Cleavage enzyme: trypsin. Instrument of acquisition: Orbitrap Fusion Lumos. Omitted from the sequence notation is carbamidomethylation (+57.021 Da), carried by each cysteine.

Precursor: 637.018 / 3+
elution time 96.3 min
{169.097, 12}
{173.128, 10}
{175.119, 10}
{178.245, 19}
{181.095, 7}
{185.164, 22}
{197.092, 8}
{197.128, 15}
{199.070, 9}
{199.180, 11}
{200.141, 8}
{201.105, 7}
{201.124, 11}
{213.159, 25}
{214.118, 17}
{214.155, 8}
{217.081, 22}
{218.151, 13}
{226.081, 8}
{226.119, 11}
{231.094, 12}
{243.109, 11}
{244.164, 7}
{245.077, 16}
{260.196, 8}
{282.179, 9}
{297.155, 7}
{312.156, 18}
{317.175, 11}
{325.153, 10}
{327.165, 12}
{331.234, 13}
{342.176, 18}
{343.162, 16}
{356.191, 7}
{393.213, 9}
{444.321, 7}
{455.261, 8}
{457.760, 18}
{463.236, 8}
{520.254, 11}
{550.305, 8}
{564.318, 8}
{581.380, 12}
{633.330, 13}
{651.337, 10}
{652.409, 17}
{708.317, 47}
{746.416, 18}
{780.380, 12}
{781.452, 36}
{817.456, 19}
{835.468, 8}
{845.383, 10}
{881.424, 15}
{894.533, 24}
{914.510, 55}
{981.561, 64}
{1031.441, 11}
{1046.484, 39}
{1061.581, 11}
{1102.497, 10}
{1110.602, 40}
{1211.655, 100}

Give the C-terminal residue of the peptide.
K = lysine.

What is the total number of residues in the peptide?
Residue count: 18.

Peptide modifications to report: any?
None to report.

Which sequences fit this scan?
VNQIGSVTESIEAHLLAK, 99%

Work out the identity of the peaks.
197.09 (b2-NH3), 201.12 (y2-NH3), 214.12 (b2), 218.15 (y2), 325.15 (b3-NH3), 331.23 (y3), 342.18 (b3), 356.19 (NQI internal), 444.32 (y4), 455.26 (b4), 581.38 (y5), 652.41 (y6), 781.45 (y7), 894.53 (y8), 981.56 (y9), 1110.60 (y10), 1211.66 (y11)

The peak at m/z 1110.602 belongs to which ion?
Assignment for m/z 1110.602: y10, i.e. the last 10 residues (ESIEAHLLAK), charge 1+.

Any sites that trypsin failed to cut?
No missed cleavages.

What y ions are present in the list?
y2, y3, y4, y5, y6, y7, y8, y9, y10 and y11.

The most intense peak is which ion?
m/z: 1211.655 | Ion: y11 | Description: the last 11 residues (TESIEAHLLAK), charge 1+